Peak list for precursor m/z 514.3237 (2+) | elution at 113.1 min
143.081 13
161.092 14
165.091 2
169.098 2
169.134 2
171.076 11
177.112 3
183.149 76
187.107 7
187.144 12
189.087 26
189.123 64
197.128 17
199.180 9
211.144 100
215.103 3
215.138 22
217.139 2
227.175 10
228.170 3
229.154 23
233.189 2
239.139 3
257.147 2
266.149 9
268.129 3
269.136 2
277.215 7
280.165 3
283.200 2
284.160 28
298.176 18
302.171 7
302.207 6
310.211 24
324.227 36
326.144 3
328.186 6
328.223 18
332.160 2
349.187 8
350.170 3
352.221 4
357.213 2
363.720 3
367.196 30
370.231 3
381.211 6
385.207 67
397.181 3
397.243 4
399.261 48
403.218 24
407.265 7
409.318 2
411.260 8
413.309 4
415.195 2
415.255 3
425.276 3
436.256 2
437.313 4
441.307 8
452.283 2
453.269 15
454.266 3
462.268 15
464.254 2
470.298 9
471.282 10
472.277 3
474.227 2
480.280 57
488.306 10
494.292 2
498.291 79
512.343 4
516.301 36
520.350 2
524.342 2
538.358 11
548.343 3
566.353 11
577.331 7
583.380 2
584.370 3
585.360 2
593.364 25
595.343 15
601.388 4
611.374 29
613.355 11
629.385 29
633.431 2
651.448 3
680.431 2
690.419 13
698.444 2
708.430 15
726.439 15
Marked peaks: 189.123 = y_2, 302.207 = y_3, 399.261 = y_4, 512.343 = y_5, 189.087 = b_2, 302.171 = b_3, 403.218 = b_4, 516.301 = b_5, 629.385 = b_6, 726.439 = b_7, 171.076 = b_2-H2O, 284.160 = b_3-H2O, 385.207 = b_4-H2O, 498.291 = b_5-H2O, 611.374 = b_6-H2O, 708.430 = b_7-H2O, 161.092 = a_2, 488.306 = a_5, 601.388 = a_6, 698.444 = a_7, 310.211 = int. LTL-H2O, 324.227 = int. LIP, 328.223 = int. LTL, 425.276 = int. TLIP, 437.313 = int. LIPL, 441.307 = int. LTLI
Rank 1: STLTLIPLLG (firm)
Modifications: none
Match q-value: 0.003
Observed mass: 1026.633 Da

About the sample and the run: The analysed material came from Rattus norvegicus. Proteolysis was carried out with trypsin. The fragmentation method was HCD, and the measurements were made on Q Exactive.